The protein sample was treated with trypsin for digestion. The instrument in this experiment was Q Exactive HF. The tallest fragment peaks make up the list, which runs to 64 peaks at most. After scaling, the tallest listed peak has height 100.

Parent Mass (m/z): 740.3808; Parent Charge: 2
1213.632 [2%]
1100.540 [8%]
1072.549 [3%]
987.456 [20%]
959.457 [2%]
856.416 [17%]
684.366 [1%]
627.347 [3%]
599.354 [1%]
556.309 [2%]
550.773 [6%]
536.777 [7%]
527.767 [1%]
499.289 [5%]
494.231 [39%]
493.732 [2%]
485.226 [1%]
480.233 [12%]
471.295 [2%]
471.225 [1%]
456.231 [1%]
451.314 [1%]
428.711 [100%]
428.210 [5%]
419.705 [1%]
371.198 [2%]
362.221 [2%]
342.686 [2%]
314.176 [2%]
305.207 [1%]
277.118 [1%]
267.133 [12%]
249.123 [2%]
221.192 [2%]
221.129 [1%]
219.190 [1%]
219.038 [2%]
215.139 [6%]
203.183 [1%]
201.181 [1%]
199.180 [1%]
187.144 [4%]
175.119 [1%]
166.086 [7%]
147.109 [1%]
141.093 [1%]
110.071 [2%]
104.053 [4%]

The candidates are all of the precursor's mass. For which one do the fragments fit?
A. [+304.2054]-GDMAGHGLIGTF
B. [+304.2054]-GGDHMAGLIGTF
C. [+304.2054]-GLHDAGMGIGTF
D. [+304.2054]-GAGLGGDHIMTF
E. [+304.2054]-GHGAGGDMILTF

E
The counts of b and y ions that match are 3 for A, 3 for B, 3 for C, 3 for D and 14 for E.

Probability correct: 0.99
What each peak is:
m/z 104.05: M immonium
m/z 110.07: H immonium
m/z 166.09: y1
m/z 187.14: int. LT-CO
m/z 215.14: int. LT
m/z 249.12: y2-H2O
m/z 267.13: y2
m/z 371.20: b6 2+
m/z 419.71: b7-H2O 2+
m/z 428.71: b7 2+
m/z 471.30: a2
m/z 485.23: b8-H2O 2+
m/z 494.23: b8 2+
m/z 499.29: b2
m/z 550.77: b9 2+
m/z 556.31: b3
m/z 599.35: a4
m/z 627.35: b4
m/z 684.37: b5
m/z 856.42: b7
m/z 959.46: a8
m/z 987.46: b8
m/z 1072.55: a9
m/z 1100.54: b9
m/z 1213.63: b10